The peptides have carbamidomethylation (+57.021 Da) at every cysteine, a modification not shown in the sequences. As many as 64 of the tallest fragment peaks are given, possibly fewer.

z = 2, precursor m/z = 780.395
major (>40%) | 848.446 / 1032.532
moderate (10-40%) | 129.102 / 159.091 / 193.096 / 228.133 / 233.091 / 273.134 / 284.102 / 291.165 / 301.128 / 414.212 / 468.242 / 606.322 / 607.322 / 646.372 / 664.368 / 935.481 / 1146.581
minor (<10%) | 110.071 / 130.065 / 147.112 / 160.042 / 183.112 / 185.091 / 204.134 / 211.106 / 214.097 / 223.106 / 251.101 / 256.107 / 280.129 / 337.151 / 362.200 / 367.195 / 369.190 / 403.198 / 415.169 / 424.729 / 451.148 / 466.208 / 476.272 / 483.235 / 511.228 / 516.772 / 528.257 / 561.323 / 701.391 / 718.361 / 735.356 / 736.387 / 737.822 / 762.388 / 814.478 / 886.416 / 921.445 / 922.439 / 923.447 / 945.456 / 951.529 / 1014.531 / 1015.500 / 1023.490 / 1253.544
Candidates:
  LNWNPSPSPVTGYK, probability 0.99
Calculated mass: 1558.7780 Da | Matched intensity: 60% | Bond coverage: 9 of 13 | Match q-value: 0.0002 | Measured neutral mass: 1558.775 Da | Residues the ladder does not order: L1-N2, P7-S8, P9-V10, G12-Y13
Annotation: y(1)-H2O 129.102 | y(1) 147.112 | imm. W 159.091 | PS internal 185.091 | b(2)-NH3 211.106 | b(2) 228.133 | NW-CO internal 273.134 | NW internal 301.128 | y(3) 367.195 | b(3) 414.212 | NWN internal 415.169 | y(8) 2+ 424.729 | y(4) 468.242 | b(4)-NH3 511.228 | y(10) 2+ 516.772 | b(4) 528.257 | y(6) 664.368 | y(8) 848.446 | y(9) 935.481 | y(10)-H2O 1014.531 | y(10)-NH3 1015.500 | y(10) 1032.532 | y(11) 1146.581

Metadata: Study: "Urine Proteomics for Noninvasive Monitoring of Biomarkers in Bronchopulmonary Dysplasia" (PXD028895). Sample origin: Homo sapiens. Sample details: material: urine; time: within 72 hours of birth; extract: MStern Blotting tryptic digest. The sample was digested using trypsin. The spectra come from Q Exactive, and fragmentation was by HCD.